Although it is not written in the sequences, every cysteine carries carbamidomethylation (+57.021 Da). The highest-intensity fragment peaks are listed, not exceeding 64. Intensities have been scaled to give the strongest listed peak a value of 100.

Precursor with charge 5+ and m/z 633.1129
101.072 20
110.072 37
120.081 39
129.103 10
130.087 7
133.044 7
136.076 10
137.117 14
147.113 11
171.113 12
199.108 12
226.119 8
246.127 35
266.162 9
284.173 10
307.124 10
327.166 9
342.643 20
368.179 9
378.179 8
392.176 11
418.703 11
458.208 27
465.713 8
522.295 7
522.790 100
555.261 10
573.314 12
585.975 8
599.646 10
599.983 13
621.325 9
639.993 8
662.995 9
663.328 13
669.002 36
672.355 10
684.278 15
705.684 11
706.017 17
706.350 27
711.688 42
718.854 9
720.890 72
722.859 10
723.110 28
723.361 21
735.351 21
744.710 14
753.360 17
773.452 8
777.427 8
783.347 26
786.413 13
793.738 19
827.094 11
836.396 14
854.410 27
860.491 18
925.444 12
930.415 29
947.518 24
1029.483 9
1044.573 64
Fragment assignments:
147.113 → y1
284.173 → y2
639.993 → y17+++
669.002 → y18+++
711.688 → y19+++
744.710 → y20+++
793.738 → y21+++
307.124 → b5++
684.278 → b6
342.643 → b6++
783.347 → b7
392.176 → b7++
930.415 → b8
465.713 → b8++
1029.483 → b9
129.103 → y1-H2O
130.087 → y1-NH3
266.162 → y2-H2O
706.350 → y7-NH3
133.044 → a1
246.127 → a2
226.119 → internal-APG
101.072 → imm(Q)
110.072 → imm(H)
120.081 → imm(F)
136.076 → imm(Y)
Best match: CLSDHAVFVQSYYLDREAGRAPGDAVHK
P(correct): 90%
Molecular formula: C138H209N41O43S
Theoretical neutral mass: 3160.5149 Da
Error: +4.2 ppm
Explained intensity: 40%
Bond coverage: 9 of 27
Source protein: Mothers against decapentaplegic homolog 4 (SMAD4, Q13485)
Protein positions: 401-428

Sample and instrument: Material from Homo sapiens was analysed. Sample details: extract: whole proteome; method: triplex SILAC (light/medium/heavy), basic reversed-phase fractionation, Q Exactive; silac mix: light DMSO, medium lenalidomide 1 uM, heavy lenalidomide 10 uM; fraction: 12. The proteins underwent trypsin digestion. Fragmentation mode: HCD.